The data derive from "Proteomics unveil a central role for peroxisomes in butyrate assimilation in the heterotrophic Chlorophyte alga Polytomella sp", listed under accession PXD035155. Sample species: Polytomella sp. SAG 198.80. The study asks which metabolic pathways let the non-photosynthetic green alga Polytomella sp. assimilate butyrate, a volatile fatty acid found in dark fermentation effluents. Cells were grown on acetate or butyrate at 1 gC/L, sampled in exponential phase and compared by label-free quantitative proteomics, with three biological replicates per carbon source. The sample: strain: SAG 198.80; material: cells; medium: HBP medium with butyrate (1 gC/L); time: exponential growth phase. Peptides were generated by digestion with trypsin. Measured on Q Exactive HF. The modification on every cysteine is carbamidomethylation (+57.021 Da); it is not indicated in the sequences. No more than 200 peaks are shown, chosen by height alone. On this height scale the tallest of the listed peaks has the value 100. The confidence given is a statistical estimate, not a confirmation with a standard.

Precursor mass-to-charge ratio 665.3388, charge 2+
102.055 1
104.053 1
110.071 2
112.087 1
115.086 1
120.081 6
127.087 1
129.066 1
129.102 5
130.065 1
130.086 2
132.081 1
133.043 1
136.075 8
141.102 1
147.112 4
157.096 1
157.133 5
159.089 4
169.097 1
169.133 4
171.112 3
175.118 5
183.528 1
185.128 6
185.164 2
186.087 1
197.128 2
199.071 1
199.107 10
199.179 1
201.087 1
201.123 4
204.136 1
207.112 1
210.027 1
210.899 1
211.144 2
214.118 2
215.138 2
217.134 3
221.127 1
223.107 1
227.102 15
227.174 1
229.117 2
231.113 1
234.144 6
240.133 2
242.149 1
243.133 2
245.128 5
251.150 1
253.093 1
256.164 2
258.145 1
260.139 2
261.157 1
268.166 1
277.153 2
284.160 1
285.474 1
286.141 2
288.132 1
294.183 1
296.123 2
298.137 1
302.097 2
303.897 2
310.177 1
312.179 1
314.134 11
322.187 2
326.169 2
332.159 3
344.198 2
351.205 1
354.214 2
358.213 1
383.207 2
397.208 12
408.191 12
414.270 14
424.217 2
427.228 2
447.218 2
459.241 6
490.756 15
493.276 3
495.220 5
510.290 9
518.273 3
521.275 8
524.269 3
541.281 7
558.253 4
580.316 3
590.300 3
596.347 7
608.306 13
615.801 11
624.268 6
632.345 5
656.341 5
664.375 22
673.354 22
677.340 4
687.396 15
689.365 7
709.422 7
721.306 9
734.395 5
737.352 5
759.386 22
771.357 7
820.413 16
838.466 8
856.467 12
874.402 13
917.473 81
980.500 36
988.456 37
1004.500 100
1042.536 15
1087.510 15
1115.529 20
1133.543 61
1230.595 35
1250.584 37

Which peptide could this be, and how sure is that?
VPESPFYLYSK - firm, 99%

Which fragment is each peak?
147.112 y1; 234.144 y2; 397.208 y3; 510.290 y4; 673.354 y5; 820.413 y6; 917.473 y7; 459.241 y7^2; 1004.500 y8; 1133.543 y9; 1230.595 y10; 615.801 y10^2; 197.128 b2; 326.169 b3; 129.102 y1-H2O; 130.086 y1-NH3; 1115.529 y9-H2O; 169.133 a2; 199.107 PE-CO internal; 217.134 PF-CO internal; 227.102 PE internal; 245.128 PF internal; 277.153 YL internal; 296.123 PES-H2O internal; 314.134 PES internal; 332.159 SPF internal; 408.191 PFY internal; 495.220 SPFY internal; 521.275 PFYL internal; 558.253 PESPF internal; 102.055 imm. E; 120.081 imm. F; 136.075 imm. Y

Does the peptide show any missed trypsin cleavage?
No.

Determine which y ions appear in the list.
y1, y2, y3, y4, y5, y6, y7, y8, y9 and y10.

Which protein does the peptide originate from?
diaminopimelate decarboxylase (PPAR00522_LOCUS563, A0A7S0UMD3, Polytomella parva), residues 76 to 86.